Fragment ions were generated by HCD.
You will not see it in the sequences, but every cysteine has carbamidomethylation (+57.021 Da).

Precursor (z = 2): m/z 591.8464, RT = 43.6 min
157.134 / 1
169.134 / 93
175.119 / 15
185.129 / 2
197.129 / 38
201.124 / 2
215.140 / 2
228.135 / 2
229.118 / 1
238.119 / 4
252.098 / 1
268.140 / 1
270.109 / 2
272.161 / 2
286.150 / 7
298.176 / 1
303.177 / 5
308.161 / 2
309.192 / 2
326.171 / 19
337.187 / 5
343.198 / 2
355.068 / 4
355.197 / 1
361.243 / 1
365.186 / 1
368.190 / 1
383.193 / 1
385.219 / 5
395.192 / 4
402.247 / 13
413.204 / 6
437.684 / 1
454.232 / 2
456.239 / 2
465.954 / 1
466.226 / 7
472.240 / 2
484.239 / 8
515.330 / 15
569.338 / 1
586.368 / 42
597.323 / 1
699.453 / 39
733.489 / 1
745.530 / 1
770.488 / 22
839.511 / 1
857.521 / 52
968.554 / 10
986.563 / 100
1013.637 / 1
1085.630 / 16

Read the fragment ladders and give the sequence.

Converting the precursor at m/z 591.8464 (2+) to neutral mass gives 1181.678 Da.

Stepping through the y ions from the C-terminus, beginning from water plus a proton (19.018):
y1 175.119: +156.101 = R
y2 303.177: +128.058 = Q
y3 402.247: +99.070 = V
y4 515.330: +113.083 = L/I
y5 586.368: +71.038 = A
y6 699.453: +113.085 = L/I
y7 770.488: +71.035 = A
y8 857.521: +87.033 = S
y9 986.563: +129.042 = E
y10 1085.630: +99.067 = V
Final y -> MH+: 97.06 = P

b series | from N-terminus | start H+ (1.007):
b2 197.129: +196.122 = a gap (could be P + V, in either order)
b3 326.171: +129.042 = E
b4 413.204: +87.033 = S
b5 484.239: +71.035 = A
b6 597.323: +113.084 = L/I

The match is PVESAIAIVQR (calculated mass 1181.677 Da). The masses do not tell L from I, so that choice is not read from the ladders.

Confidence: high, 99%
Ion assignments:
ion	m/z
y9	986.56
a2	169.13
y8	857.52
y5	586.37
y6	699.45
b2	197.13
y7	770.49
b3	326.17
y10	1085.63
y1	175.12
y4	515.33
y3	402.25
y9-H2O	968.55
b5	484.24
b5-H2O	466.23
y2-NH3	286.15
b4	413.20
y2	303.18
y3-NH3	385.22
b4-H2O	395.19
int. VQ	228.14
int. AI	185.13
int. SAI	272.16
int. VE-CO	201.12
b3-H2O	308.16
int. SAIA	343.20
y8-H2O	839.51
y5-NH3	569.34
b6	597.32
a3	298.18
int. AI-CO	157.13
int. VE	229.12